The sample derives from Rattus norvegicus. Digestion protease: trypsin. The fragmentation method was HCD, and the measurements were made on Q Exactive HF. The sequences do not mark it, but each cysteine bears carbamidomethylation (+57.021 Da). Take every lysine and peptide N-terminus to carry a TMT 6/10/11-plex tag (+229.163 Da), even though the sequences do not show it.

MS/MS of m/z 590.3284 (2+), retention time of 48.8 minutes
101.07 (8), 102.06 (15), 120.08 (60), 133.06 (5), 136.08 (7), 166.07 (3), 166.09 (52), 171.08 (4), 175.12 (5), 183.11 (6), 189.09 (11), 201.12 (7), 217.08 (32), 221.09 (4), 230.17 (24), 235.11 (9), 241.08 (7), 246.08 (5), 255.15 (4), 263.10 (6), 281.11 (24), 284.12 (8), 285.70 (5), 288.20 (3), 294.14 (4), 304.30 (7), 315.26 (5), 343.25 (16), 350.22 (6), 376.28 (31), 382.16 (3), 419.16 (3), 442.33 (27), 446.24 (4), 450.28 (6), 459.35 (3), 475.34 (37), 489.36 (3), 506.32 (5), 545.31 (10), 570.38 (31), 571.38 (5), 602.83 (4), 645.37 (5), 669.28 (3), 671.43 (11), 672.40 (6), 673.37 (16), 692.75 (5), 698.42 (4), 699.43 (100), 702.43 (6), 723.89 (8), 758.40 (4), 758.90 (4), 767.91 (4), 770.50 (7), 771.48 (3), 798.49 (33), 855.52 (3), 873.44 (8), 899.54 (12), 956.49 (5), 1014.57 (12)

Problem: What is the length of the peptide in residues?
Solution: It contains 8 residues.

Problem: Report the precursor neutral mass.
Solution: From (m/z − 1.00728) × 2 we get 1178.642 Da.

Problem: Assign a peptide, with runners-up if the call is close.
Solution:
1. LVQEVTDF [0.99]

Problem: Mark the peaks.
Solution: {"101.07": "imm Q", "102.06": "imm E", "120.08": "imm F", "166.09": "y1", "183.11": "VT-H2O internal", "189.09": "TD-CO internal", "201.12": "VT internal", "217.08": "TD internal", "230.17": "whole tag", "263.10": "y2-H2O", "281.11": "y2", "315.26": "a1", "343.25": "b1", "382.16": "y3", "442.33": "b2", "570.38": "b3", "671.43": "a4", "699.43": "b4", "770.50": "a5", "798.49": "b5", "899.54": "b6", "1014.57": "b7"}

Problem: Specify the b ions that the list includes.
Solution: b1, b2, b3, b4, b5, b6 and b7.

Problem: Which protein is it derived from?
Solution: Albumin (Alb, P02770), residues 66 to 73.

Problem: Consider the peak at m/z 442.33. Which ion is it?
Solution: Ion: b2. m/z: 442.33. Corresponds to the first 2 residues (LV), charge 1+.